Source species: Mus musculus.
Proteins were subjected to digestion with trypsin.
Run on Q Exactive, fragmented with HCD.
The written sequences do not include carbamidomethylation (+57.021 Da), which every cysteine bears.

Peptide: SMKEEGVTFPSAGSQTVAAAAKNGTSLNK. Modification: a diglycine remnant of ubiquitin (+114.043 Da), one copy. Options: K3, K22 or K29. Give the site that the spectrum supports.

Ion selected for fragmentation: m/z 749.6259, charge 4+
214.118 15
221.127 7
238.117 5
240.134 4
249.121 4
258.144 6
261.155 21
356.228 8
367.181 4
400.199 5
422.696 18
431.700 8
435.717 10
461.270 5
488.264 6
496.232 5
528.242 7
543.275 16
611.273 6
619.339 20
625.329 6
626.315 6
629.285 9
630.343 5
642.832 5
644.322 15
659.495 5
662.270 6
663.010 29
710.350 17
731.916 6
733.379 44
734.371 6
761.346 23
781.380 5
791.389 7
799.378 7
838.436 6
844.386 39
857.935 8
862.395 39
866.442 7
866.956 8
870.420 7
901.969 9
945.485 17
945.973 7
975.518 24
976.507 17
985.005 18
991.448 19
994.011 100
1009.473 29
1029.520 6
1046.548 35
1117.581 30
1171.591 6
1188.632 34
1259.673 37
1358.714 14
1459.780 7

Site assignment: K22 (SMKEEGVTFPSAGSQTVAAAAK[GG]NGTSLNK). Looking at y4 at 461.270 and y6 at 619.339, the match is with K22, not with K29. A modification at K22 accounts for b8 at 862.395, y20^2 at 994.011 and y12 at 1259.673, whereas one at K3 does not.

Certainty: 0.99
Matched peaks: 261.155 is y2, 461.270 is y4, 619.339 is y6, 733.379 is y7, 975.518 is y8, 488.264 is y8^2, 1046.548 is y9, 1117.581 is y10, 1188.632 is y11, 1259.673 is y12, 630.343 is y12^2, 1358.714 is y13, 1459.780 is y14, 866.442 is y17^2, 901.969 is y18^2, 945.485 is y19^2, 994.011 is y20^2, 663.010 is y20^3, 662.270 is b6, 761.346 is b7, 862.395 is b8, 431.700 is b8^2, 1009.473 is b9, 356.228 is y3-18, 1029.520 is y9-17, 1171.591 is y11-17, 857.935 is y17-17^2, 985.005 is y20-18^2, 844.386 is b8-18, 422.696 is b8-18^2, 991.448 is b9-18, 496.232 is b9-18^2, 214.118 is int(AAA), 221.127 is int(TF-28), 240.134 is int(KE-18), 249.121 is int(TF), 258.144 is int(KE), 528.242 is int(PSAGSQ)